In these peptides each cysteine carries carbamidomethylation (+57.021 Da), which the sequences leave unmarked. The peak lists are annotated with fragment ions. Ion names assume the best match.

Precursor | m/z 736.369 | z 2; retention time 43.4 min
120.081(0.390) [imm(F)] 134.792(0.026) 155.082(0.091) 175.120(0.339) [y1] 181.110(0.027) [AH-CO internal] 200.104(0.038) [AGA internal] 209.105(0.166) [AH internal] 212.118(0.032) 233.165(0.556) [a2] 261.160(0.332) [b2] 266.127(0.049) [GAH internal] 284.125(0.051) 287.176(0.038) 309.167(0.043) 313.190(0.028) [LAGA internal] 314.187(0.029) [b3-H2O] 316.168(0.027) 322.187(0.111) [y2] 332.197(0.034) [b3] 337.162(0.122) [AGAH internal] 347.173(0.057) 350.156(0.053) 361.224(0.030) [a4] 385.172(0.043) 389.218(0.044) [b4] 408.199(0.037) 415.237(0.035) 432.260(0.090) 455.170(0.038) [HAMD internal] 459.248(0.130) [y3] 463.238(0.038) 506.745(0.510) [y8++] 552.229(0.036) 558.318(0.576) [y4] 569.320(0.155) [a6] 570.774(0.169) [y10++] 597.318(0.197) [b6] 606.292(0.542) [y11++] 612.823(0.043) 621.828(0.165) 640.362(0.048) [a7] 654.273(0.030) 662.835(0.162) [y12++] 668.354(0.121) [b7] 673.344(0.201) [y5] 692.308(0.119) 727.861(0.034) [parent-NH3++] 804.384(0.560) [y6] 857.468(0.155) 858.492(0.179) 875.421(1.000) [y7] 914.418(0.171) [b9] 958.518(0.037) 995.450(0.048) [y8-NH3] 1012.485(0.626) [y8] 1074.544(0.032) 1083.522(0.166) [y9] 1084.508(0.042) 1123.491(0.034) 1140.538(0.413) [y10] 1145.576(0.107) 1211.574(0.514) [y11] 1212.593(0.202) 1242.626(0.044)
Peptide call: FLAGAHAMDVHFR (firm)
Mods: none
Matched intensity: 82%
Backbone bonds with an ion: 12 of 12
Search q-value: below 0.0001
Species: Brucella abortus
Order not shown by the fragments: none

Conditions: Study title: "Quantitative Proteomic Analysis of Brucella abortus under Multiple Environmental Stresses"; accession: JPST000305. Biological source: Brucella abortus. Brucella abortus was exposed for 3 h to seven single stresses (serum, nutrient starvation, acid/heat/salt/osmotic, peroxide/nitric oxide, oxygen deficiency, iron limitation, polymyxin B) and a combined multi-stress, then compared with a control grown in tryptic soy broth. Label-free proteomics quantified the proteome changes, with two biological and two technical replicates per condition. The sample: strain: 104-M; material: cells. Proteins were subjected to digestion with trypsin. Spectra from Q Exactive.